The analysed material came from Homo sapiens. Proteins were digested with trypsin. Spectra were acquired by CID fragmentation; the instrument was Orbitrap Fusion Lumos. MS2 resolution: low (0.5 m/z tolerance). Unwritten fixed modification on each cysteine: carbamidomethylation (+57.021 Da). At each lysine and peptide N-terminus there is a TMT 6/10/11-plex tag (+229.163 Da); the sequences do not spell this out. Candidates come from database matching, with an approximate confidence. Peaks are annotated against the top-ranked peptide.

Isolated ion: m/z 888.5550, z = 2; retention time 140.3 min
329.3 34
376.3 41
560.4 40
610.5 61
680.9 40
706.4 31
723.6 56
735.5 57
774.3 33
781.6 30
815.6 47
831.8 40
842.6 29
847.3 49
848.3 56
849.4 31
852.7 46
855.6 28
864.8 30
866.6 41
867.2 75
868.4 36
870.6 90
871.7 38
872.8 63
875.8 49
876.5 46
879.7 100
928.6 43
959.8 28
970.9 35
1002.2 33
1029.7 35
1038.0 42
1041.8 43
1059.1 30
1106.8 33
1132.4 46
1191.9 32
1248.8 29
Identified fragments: 376.3 y1; 735.5 y4; 815.6 b5; 848.3 y5; 849.4 y5 iso1; 879.7 prec-H2O 2+; 928.6 b6; 1041.8 b7; 1191.9 y8
Peptide: QQVTEIIFVLK
Conf.: almost certain
PTMs: only the fixed ones
Formula: C78[13C]8H144N16[15N]2O21
Calculated monoisotopic mass: 1775.0963 Da
Mass error: -0.5 ppm
Intensity explained: 26%
Bond coverage: 5 of 10
From protein: Protein MON2 homolog (MON2, Q7Z3U7)
Protein positions: 1637-1647
Protein's organism: Homo sapiens
Residues the ladder does not order: Q1-V3, T4-E5, F8-L10